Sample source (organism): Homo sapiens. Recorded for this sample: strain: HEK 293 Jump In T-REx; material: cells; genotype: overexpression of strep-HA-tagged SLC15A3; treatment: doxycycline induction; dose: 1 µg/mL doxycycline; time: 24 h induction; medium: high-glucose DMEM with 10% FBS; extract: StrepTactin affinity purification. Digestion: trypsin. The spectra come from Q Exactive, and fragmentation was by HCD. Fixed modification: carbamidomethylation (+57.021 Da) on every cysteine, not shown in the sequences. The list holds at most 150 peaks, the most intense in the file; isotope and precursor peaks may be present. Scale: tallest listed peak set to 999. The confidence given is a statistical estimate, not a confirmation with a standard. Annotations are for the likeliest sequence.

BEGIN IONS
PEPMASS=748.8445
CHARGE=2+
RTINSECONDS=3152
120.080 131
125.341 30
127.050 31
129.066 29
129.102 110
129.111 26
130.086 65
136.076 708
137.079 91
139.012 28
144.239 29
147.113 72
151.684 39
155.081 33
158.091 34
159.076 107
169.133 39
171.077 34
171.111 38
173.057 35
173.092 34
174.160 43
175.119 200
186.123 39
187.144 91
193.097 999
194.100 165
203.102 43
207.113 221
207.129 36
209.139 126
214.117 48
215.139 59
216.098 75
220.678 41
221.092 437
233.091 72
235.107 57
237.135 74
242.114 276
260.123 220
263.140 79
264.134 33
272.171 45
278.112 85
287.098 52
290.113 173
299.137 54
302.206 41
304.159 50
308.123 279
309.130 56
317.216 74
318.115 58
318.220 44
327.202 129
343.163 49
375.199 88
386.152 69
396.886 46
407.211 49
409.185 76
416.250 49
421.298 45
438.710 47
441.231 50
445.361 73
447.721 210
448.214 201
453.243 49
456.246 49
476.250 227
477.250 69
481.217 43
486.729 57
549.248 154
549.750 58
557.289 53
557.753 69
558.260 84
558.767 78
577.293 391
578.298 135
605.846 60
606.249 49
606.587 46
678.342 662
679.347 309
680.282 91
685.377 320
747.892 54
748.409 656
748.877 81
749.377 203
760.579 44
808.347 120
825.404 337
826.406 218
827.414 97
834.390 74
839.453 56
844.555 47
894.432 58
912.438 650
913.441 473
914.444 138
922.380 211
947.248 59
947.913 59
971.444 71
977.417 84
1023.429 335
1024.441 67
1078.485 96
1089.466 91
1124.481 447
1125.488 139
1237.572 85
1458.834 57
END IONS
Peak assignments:
  175.119 y1 +R
  549.248 y4 +S[+27.9949]VC
  680.282 y5 +M
  808.347 y6 +Q
  922.380 y7 +N
  1023.429 y8 +T
  1124.481 y9 +T
  1237.572 y10 +L
  159.076 b2 +TG
  260.123 b3 +T
  158.091 y1-NH3
  242.114 b3-H2O
  456.246 b5-H2O
  557.289 b6-H2O
  1024.441 y8+i
  1125.488 y9+i
Proposed peptide: TGTLTTNQMS[+27.9949]VCR
Est. probability: 0.85
Also possible: -
Formula: C58H101N19O23S2
Calculated mass: 1495.6759 Da
Precursor error: -1.0 ppm
Matched intensity: 17%
Order not shown by the fragments: T1-G2, S10-C12